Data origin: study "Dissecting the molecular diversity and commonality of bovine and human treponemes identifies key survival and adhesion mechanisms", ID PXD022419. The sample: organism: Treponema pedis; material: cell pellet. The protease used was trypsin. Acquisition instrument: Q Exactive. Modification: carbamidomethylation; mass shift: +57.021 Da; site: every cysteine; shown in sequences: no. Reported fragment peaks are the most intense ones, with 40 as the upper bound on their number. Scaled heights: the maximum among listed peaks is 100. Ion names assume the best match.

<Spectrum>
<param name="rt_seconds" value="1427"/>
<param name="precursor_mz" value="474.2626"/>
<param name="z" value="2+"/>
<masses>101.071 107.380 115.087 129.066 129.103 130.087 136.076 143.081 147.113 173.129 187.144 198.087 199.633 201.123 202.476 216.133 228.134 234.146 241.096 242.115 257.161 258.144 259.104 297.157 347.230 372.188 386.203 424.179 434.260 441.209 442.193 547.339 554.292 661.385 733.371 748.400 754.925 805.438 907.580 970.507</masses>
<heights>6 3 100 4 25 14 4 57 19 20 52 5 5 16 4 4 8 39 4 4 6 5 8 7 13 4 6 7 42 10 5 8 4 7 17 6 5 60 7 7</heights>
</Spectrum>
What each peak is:
147.113  y1
234.146  y2
347.230  y3
434.260  y4
547.339  y5
661.385  y6
805.438  y8
143.081  b2
129.103  y1-H2O
130.087  y1-NH3
216.133  y2-H2O
115.087  a2
101.071  int(AG-CO)
129.066  int(AG)
173.129  int(LS-CO)
201.123  int(LS)
228.134  int(NL)
259.104  int(GSN)
372.188  int(GSNL)
Potential peptides:
1) AAGSNLSLSK [0.99]
Monoisotopic mass: 946.5084 Da; Precursor error: +2.4 ppm; Matched intensity: 72%; Bond coverage: 7 of 9; Protein match: Elongation factor Ts (tsf, S6A8Y3); Residues: 261-270; Measured neutral mass: 946.511 Da